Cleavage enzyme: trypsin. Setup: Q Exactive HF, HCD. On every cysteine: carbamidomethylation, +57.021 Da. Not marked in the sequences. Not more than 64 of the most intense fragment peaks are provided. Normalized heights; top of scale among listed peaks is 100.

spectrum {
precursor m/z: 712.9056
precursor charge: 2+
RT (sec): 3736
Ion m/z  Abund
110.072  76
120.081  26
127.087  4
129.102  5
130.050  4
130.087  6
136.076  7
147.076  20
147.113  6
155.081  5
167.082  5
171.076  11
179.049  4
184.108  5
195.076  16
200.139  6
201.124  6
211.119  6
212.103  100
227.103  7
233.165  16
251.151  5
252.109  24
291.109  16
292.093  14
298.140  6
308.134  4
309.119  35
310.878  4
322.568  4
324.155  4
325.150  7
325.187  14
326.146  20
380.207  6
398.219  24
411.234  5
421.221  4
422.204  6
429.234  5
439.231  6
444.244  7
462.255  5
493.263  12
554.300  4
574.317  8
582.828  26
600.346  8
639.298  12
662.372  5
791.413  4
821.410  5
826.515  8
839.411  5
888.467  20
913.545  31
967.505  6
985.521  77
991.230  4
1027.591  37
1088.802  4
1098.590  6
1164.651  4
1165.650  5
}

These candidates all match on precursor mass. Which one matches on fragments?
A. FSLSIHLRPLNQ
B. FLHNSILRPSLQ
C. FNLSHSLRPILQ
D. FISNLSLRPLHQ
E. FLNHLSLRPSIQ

Choice B (FLHNSILRPSLQ). Matches among the b and y ions: 1 for A, 10 for B, 3 for C, 3 for D and 7 for E.

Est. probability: 0.99
Explained peaks:
m/z 110.072: imm. H
m/z 120.081: imm. F
m/z 130.050: y(1)-NH3
m/z 147.076: y(1)
m/z 233.165: a(2)
m/z 380.207: b(3)-H2O
m/z 398.219: b(3)
m/z 444.244: y(4)
m/z 574.317: b(10)-H2O^2+
m/z 582.828: y(10)^2+
m/z 600.346: y(5)
m/z 826.515: y(7)
m/z 913.545: y(8)
m/z 1027.591: y(9)
m/z 1164.651: y(10)
m/z 1165.650: b(10)